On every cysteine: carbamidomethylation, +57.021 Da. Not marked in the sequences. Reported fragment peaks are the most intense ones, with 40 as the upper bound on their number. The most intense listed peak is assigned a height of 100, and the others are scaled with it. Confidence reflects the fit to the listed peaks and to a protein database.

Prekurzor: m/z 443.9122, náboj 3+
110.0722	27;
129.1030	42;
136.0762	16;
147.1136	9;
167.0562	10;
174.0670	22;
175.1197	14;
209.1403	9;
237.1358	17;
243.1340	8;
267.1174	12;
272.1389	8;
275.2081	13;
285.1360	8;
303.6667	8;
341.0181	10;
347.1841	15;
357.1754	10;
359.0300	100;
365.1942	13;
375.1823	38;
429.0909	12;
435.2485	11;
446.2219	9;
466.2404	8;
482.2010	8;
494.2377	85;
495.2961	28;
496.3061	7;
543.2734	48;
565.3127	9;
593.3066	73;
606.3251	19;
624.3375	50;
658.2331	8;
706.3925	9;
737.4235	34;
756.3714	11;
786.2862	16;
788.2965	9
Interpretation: HVQEVLEGYKK [confident]
PTMs: none; Theoretical neutral mass: 1328.7089 Da; Mass error: +4.4 ppm; Bonds covered: 8 of 10; Precursor neutral mass: 1328.715 Da; Residues whose order the peaks leave open: H1-V2, G8-Y9
Identified fragments:
110.0722 immonium H
129.1030 y(1)-18
136.0762 immonium Y
147.1136 y(1)
209.1403 a(2)
237.1358 b(2)
243.1340 internal LE
275.2081 y(2)
303.6667 y(5)-18(2+)
347.1841 b(3)-18
357.1754 internal VQE
365.1942 b(3)
466.2404 a(4)
494.2377 b(4)
495.2961 y(4)
565.3127 a(5)
593.3066 b(5)
606.3251 y(5)-18
624.3375 y(5)
706.3925 b(6)
737.4235 y(6)

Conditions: The sample analysed here came from Homo sapiens. Which fragmentation method? HCD.